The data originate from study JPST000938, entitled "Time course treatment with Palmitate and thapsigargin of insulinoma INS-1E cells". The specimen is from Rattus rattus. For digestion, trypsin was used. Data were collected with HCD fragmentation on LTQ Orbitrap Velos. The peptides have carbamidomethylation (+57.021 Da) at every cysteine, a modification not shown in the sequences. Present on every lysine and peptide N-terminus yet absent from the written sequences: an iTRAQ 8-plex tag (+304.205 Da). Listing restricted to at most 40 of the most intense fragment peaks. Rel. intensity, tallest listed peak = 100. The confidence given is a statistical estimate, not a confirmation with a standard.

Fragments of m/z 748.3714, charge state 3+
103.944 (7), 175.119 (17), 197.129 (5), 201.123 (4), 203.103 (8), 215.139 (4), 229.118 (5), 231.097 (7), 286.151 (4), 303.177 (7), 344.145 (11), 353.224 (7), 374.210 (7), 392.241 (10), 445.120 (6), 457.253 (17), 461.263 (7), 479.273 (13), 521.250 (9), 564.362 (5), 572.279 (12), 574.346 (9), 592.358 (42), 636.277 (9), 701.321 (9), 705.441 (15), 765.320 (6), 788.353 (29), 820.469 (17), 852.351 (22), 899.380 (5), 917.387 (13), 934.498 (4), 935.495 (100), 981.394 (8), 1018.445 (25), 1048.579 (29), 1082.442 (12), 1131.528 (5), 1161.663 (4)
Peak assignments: 175.119 [y(1) +R] | 303.177 [y(2) +Q] | 374.210 [y(3) +A] | 521.250 [y(4) +M(+15.99)] | 636.277 [y(5) +D] | 765.320 [y(6) +E] | 852.351 [y(7) +S] | 981.394 [y(8) +E] | 1082.442 [y(9) +T] | 392.241 [b(1) +S] | 479.273 [b(2) +S] | 592.358 [b(3) +L] | 705.441 [b(4) +L] | 820.469 [b(5) +D] | 935.495 [b(6) +D] | 1048.579 [b(7) +L] | 1161.663 [b(8) +L] | 286.151 [y(2)-NH3] | 457.253 [y(4)-CH4SO] | 572.279 [y(5)-CH4SO] | 701.321 [y(6)-CH4SO] | 788.353 [y(7)-CH4SO] | 917.387 [y(8)-CH4SO] | 1018.445 [y(9)-CH4SO] | 1131.528 [y(10)-CH4SO] | 461.263 [b(2)-H2O] | 574.346 [b(3)-H2O] | 564.362 [a(3)] | 197.129 [int LT-H2O] | 201.123 [int SL] | 203.103 [int TE-CO] | 215.139 [int LT] | 229.118 [int LD] | 231.097 [int TE] | 344.145 [int LDD]
Best match: SSLLDDLLTESEDM(+15.99)AQR, 99%
Modified residues: oxidation on M14; Calculated monoisotopic mass: 2242.0942 Da; Error: -0.8 ppm; Share of listed intensity explained: 95%; Backbone bonds with an ion: 16 of 16; Source protein: Dynamin-1-like protein (Dnm1l, O35303); Neutral mass: 2242.092 Da; Stretches of unproven order: none